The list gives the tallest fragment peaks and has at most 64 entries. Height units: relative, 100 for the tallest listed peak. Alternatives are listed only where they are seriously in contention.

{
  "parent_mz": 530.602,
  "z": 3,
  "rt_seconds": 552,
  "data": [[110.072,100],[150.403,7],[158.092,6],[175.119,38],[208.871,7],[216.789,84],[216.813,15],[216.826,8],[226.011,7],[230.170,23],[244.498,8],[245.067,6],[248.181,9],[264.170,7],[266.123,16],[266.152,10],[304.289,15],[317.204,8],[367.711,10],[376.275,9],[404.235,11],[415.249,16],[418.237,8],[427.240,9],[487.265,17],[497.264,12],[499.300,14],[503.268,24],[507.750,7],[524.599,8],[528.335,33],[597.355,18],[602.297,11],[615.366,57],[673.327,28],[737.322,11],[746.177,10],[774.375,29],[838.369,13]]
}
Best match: [+229.1629]-QGLSHTADM[+15.9949]QTR (confidence 99%)
Elemental formula: C61[13C]4H109N20[15N]O23S | Calculated monoisotopic mass: 1588.7830 Da | Explained intensity: 58% | Precursor neutral mass: 1588.784 Da
Assignments: 110.072 imm. H; 615.366 b4; 175.119 y1; 528.335 b3; 774.375 y7-CH4SO; 673.327 y6-CH4SO; 230.170 intact tag; 597.355 b4-H2O; 487.265 y4-CH4SO; 415.249 b2; 838.369 y7; 737.322 y6; 367.711 b5-H2O^2+; 427.240 b6^2+; 418.237 b6-H2O^2+; 524.599 precursor-H2O^3+; 158.092 y1-NH3

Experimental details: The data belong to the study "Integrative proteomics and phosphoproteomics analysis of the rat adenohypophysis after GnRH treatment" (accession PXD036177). Species of origin: Rattus norvegicus. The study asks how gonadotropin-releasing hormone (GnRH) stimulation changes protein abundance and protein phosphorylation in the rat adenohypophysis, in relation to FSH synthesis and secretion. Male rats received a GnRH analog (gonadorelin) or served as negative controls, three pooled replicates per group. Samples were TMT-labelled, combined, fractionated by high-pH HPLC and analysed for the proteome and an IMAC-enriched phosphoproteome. Recorded for this sample: material: adenohypophysis; multiplexed conditions: negative control and GnRH (gonadorelin) treated. The proteins had been digested by trypsin. The mass spectrometer used was Q Exactive HF, with HCD as the fragmentation method.